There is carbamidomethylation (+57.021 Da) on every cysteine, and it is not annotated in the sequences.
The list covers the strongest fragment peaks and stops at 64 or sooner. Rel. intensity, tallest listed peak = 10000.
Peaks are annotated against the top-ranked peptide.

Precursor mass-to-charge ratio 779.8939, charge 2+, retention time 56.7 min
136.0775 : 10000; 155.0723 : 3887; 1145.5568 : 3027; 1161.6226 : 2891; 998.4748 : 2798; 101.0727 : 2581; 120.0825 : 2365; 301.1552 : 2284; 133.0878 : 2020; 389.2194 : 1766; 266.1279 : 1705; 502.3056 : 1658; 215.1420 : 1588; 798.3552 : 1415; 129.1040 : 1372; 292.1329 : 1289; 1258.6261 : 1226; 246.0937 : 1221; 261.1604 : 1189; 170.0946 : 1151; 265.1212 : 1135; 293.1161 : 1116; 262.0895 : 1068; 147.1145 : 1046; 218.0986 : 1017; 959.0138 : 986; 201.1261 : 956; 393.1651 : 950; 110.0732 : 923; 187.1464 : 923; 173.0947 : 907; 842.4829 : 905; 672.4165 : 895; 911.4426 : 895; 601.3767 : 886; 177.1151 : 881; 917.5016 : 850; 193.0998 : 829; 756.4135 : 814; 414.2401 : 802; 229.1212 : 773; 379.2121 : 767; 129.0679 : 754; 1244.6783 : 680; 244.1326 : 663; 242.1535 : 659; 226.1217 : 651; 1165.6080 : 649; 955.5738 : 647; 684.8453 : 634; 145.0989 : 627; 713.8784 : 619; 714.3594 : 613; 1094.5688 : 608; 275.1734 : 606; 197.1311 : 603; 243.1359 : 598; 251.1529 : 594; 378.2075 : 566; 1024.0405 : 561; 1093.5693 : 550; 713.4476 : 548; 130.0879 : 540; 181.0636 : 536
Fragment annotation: y10 1145.5568 | y9 998.4748 | immonium Q 101.0727 | immonium F 120.0825 | b3 301.1552 | y7 798.3552 | y1-H2O 129.1040 | y11 1258.6261 | y1 147.1145 | y2-NH3 201.1261 | b2 173.0947 | y8 911.4426 | b4 414.2401 | y12-H2O++ 684.8453 | a2 145.0989 | y3 275.1734 | y1-NH3 130.0879
Assignment: TAQLFSLSCFEGAK, 0.99
Modified residues: only the fixed ones | Elemental formula: C69H107N17O22S | Mass error: +15.1 ppm | Bonds covered: 8 of 13 | Source protein: Polyprenyl synthetase family protein (RAK27_00710, A0AAW9JWU0) | Location: 178-191 | Neutral mass: 1557.773 Da

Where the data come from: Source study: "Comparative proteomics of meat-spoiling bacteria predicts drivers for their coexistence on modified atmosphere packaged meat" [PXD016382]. Conditions of this sample: material: bacterial cells; medium: meat simulation medium; time: exponential growth phase. The digesting enzyme was trypsin. Fragment spectra were generated by HCD and measured on Q Exactive HF-X.